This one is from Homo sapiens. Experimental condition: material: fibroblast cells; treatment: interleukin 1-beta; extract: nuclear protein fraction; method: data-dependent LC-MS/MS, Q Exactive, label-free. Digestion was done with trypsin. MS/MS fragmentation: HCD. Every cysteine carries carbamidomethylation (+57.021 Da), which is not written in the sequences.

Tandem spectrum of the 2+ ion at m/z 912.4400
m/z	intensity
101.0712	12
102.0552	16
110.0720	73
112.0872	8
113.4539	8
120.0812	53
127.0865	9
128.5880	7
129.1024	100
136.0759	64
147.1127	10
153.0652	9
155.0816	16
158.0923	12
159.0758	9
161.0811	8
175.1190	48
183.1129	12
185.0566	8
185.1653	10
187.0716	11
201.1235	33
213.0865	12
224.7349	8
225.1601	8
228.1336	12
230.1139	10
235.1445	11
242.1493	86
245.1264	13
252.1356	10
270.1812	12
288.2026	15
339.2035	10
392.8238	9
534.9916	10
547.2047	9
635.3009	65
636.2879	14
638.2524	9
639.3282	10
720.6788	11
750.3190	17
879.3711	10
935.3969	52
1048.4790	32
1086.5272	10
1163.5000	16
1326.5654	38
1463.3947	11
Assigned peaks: 101.0712 imm. Q, 112.0872 imm. R-NH3, 129.1024 a2+, 136.0759 imm. Y, 158.0923 y1-NH3+, 175.1190 y1+, 228.1336 int(QV), 242.1493 int(IQ), 245.1264 y2-NH3+, 270.1812 b3+, 635.3009 y6+, 750.3190 y7+, 935.3969 y9+, 1048.4790 y10+, 1163.5000 y11+, 1326.5654 y12+
Match: GVIQVYDLGQDGQGMSR selected as M+1 - 0.85
Modifications: none
Theoretical neutral mass: 1821.8679 Da
Explained intensity: 55%
Cleavages seen: 8 of 16
Protein match: Nuclear pore complex protein Nup155 (NUP155, O75694)
Location: 298-314
Taxon: Homo sapiens
Measured neutral mass: 1822.865 Da (M+1 peak)
Residues the ladder does not order: G1-I3, Q4-V5, G9-Q10, G12-S16